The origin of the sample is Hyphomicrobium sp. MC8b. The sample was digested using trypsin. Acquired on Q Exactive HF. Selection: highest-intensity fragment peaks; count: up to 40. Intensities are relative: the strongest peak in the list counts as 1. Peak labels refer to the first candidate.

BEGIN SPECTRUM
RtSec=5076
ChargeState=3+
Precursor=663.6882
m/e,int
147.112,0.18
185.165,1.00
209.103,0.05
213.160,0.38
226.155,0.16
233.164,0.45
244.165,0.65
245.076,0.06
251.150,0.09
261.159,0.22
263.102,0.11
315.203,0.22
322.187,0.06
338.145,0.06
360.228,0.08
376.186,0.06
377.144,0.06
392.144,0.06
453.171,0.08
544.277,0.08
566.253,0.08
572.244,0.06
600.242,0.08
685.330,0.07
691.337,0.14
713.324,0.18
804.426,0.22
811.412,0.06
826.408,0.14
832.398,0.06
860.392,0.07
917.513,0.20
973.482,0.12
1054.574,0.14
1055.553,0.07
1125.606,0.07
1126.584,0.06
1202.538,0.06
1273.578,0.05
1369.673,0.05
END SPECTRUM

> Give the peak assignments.
185.17 [a2], 244.17 [y2], 233.16 [int. FL-CO], 213.16 [b2], 315.20 [y3], 804.43 [y7], 261.16 [int. FL], 917.51 [y8], 147.11 [y1], 226.16 [y2-H2O], 1054.57 [y9], 691.34 [y6], 263.10 [int. FD], 251.15 [int. HL], 544.28 [y5], 360.23 [b3], 453.17 [int. DEAH], 1125.61 [y10], 322.19 [int. AHL], 392.14 [int. FDE], 245.08 [int. DE], 377.14 [int. FND], 376.19 [int. LFD], 338.15 [int. EAH], 209.10 [int. AH], 1369.67 [y12]

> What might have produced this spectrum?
{"LVFLFDEAHLLFNDAPK": "99%"}